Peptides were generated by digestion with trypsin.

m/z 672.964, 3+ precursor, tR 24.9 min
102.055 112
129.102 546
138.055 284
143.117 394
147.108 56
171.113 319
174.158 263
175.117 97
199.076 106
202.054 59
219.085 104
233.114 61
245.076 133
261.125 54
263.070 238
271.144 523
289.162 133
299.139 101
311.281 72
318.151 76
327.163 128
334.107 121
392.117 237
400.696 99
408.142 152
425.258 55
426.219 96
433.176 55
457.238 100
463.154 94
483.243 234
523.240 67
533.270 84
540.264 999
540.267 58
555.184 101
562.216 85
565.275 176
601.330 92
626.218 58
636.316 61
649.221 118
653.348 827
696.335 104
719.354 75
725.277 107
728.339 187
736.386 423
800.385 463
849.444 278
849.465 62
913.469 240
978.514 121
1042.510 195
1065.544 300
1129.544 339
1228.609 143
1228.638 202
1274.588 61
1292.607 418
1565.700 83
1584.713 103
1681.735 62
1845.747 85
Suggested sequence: VAM[+15.9949]DEYYSELM[+15.9949]LGGHNR
Confidence: 99%
PTMs: oxidation on M3 and oxidation on M11 | Calculated mass: 2015.8717 Da | Share of listed intensity explained: 67% | Bonds covered: 15 of 16 | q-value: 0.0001 | Precursor neutral mass: 2015.870 Da | Residues whose order the peaks leave open: V1-A2
Fragment assignments: E immonium 102.055 | a2 143.117 | b2 171.113 | y1 175.117 | internal DE 245.076 | internal LM[+15.9949] 261.125 | internal M[+15.9949]D 263.070 | y2 289.162 | b3 318.151 | internal AM[+15.9949]D 334.107 | y7^2+ 400.696 | internal DEY 408.142 | y3 426.219 | b4 433.176 | y8^2+ 457.238 | y4 483.243 | y5-NH3 523.240 | y5 540.264 | b5 562.216 | y10^2+ 565.275 | y6-NH3 636.316 | y6 653.348 | y12-CH4SO^2+ 696.335 | b6 725.277 | y12^2+ 728.339 | y7-CH4SO 736.386 | y7 800.385 | y8-CH4SO 849.465 | y8 913.469 | y9-CH4SO 978.514 | y9 1042.510 | y10-CH4SO 1065.544 | y10 1129.544 | y11-CH4SO 1228.609 | y11-H2O 1274.588 | y11 1292.607 | y13 1584.713 | y14-H2O 1681.735